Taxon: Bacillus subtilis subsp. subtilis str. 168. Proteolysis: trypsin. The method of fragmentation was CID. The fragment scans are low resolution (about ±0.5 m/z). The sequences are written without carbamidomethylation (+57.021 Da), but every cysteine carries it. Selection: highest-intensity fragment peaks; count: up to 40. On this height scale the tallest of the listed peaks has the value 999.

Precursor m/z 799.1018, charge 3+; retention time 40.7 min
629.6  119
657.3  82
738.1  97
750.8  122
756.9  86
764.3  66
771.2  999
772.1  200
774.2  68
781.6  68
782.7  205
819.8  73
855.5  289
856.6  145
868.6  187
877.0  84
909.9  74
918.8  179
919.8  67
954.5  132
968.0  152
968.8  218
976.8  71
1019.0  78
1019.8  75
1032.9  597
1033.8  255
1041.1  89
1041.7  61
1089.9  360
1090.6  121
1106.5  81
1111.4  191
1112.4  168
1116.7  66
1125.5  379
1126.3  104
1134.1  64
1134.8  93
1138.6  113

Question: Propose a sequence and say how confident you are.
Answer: ALLEIYERLRPGEPPTVENAK, very strong

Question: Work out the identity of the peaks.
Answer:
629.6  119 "b10(2+)"
657.3  82 "y17(3+)"
738.1  97 "unknown"
750.8  122 "unknown"
756.9  86 "unknown"
764.3  66 "unknown"
771.2  999 "b13(2+)"
772.1  200 "unknown"
774.2  68 "unknown"
781.6  68 "unknown"
782.7  205 "y14(2+)"
819.8  73 "b14(2+)"
855.5  289 "y8"
856.6  145 "y8 isotope"
868.6  187 "unknown"
877.0  84 "unknown"
909.9  74 "unknown"
918.8  179 "b16(2+)"
919.8  67 "unknown"
954.5  132 "unknown"
968.0  152 "b17(2+)"
968.8  218 "unknown"
976.8  71 "unknown"
1019.0  78 "unknown"
1019.8  75 "unknown"
1032.9  597 "b18(2+)"
1033.8  255 "unknown"
1041.1  89 "unknown"
1041.7  61 "y10"
1089.9  360 "b19(2+)"
1090.6  121 "unknown"
1106.5  81 "y19(2+)"
1111.4  191 "unknown"
1112.4  168 "unknown"
1116.7  66 "unknown"
1125.5  379 "b20(2+)"
1126.3  104 "unknown"
1134.1  64 "unknown"
1134.8  93 "unknown"
1138.6  113 "y11"